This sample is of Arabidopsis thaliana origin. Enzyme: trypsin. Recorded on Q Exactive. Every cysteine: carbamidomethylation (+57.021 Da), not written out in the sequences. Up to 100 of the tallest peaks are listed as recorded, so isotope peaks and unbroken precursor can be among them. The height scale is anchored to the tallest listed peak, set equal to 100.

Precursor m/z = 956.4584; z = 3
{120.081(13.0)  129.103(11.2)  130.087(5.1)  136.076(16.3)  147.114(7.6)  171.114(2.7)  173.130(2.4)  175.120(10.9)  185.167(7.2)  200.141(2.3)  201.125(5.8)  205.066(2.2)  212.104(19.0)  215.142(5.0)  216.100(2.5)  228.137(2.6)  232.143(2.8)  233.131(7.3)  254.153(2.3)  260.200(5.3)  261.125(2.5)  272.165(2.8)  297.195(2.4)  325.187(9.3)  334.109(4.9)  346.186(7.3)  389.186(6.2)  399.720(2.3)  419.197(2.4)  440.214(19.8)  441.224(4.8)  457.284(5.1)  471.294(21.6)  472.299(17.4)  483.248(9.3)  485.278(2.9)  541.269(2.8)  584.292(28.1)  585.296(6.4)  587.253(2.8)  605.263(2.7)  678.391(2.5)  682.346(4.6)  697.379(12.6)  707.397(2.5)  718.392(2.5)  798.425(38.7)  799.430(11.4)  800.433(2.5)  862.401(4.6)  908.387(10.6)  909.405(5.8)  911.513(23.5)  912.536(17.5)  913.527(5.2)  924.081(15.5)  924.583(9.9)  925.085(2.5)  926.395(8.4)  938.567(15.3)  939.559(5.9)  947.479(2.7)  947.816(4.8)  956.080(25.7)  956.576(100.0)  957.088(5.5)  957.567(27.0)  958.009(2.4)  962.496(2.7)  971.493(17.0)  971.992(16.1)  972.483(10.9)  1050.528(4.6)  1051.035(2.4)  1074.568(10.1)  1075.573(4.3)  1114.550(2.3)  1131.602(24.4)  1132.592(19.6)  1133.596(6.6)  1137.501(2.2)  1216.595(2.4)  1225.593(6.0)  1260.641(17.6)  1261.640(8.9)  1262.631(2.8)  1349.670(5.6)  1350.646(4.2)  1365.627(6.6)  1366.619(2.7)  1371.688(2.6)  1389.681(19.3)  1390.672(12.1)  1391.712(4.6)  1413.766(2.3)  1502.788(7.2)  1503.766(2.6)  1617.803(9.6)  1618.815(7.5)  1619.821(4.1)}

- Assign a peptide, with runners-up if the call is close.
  {"LGTM[+15.9949]GEYGTPNIDIEEGYITITHNGR": "99%"}

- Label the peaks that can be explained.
  798.425 (y7), 584.292 (y5), 1131.602 (y10), 911.513 (y8), 440.214 (internal PNID), 1389.681 (y12), 212.104 (internal PN), 1260.641 (y11), 971.493 (y17(2+)), 136.076 (imm Y), 971.992 (y17(2+) 13C), 697.379 (y6), 799.430 (y7 13C), 175.120 (y1), 908.387 (b9-18), 1074.568 (y9), 1617.803 (y14), 483.248 (y4), 325.187 (internal PNI), 1261.640 (y11 13C), 926.395 (b9), 1618.815 (y14 13C), 346.186 (y3), 1502.788 (y13), 1365.627 (b13), 585.296 (y5 13C), 215.142 (internal IT), 334.109 (internal M[+15.9949]GE), 682.346 (internal PNIDIE), 1050.528 (y19(2+)), 862.401 (b9-64), 1075.573 (y9 13C), 1619.821 (y14 13C2), 587.253 (b6-18), 272.165 (b3), 541.269 (b6-64), 232.143 (y2), 171.114 (b2), 962.496 (y17-18(2+)), 1366.619 (b13 13C), 605.263 (b6), 228.137 (internal NI), 1371.688 (y12-18), 800.433 (y7 13C2), 1051.035 (y19(2+) 13C), 1216.595 (y22-17(2+)), 419.197 (b4), 200.141 (internal NI-28), 399.720 (y7(2+)), 254.153 (b3-18), 1137.501 (b11), 205.066 (internal M[+15.9949]G)

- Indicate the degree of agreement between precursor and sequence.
  The calculated m/z comes out at 956.4554, for an error of +3.1 ppm.